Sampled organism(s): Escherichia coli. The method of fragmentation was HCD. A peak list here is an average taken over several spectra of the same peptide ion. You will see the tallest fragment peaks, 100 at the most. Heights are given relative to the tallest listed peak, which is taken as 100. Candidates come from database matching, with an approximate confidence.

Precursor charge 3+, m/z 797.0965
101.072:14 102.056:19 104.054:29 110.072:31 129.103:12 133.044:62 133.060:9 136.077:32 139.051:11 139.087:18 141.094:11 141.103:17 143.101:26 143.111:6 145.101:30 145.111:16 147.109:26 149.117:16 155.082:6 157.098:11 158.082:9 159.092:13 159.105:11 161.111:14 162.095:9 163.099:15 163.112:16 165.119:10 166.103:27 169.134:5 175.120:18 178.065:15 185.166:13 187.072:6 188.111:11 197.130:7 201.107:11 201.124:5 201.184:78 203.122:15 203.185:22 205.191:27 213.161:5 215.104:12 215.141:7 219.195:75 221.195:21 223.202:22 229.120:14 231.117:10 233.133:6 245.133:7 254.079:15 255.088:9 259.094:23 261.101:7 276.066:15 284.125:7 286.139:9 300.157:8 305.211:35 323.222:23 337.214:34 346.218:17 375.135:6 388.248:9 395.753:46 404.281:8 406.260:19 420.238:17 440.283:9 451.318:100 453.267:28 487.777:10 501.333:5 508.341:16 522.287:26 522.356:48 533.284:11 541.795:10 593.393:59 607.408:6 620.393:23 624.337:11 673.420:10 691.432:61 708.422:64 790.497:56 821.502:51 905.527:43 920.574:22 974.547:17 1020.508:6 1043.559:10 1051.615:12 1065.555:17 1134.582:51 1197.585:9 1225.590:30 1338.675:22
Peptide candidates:
1. (itraq8)-TLTAVDC(cam)C(cam)LMVIDAAK(itraq8) (99%)
PTMs: an iTRAQ 8-plex tag on the N-terminus, carbamidomethylation on C7, carbamidomethylation on C8 and an iTRAQ 8-plex tag on K16 | Protein's organism: Escherichia coli | Order taken from the database: L2-T3
Peak labels:
451.318: y1 +K(itraq8)
522.356: y2 +A
593.393: y3 +A
708.422: y4 +D
821.502: y5 +I
920.574: y6 +V
1051.615: y7 +M
406.260: b1 +(itraq8)-T
620.393: b3 +LT
691.432: b4 +A
790.497: b5 +V
905.527: b6 +D
1065.555: b7 +C(cam)
1225.590: b8 +C(cam)
1338.675: b9 +L
501.333: b2-H2O
673.420: b4-H2O
1197.585: a8
286.139: internal AVD
300.157: internal IDA
375.135: internal VDC(cam)
104.054: immonium M
133.044: immonium C(cam)
305.211: intact tag